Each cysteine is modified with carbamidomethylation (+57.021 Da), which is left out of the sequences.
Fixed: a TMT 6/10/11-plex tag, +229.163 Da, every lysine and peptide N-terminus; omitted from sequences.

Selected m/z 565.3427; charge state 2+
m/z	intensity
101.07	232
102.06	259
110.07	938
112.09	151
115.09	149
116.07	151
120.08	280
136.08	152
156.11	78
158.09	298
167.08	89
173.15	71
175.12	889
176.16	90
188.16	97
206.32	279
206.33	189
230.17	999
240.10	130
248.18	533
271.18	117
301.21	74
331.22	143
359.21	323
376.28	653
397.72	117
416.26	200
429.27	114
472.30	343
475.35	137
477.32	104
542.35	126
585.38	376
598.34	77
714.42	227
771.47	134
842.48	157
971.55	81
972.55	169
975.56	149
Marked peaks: [(175.12, "y1"), (714.42, "y6"), (771.47, "b5"), (842.48, "b6"), (158.09, "y1-NH3"), (271.18, "y2-NH3"), (102.06, "immonium E"), (112.09, "immonium R-NH3"), (230.17, "whole tag")]
Possible sequences:
1) GEEILALR [probable]
PTMs: only the fixed ones | Calculated mass: 1128.6706 Da | Precursor mass error: +0.3 ppm | Bonds covered: 4 of 7 | Protein: Protein KASH5 (KASH5, Q8N6L0) | Protein positions: 198-205 | Measured neutral mass: 1128.671 Da

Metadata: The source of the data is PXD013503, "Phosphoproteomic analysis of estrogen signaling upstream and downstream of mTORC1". The sample was sourced from Homo sapiens. The data come from Q Exactive.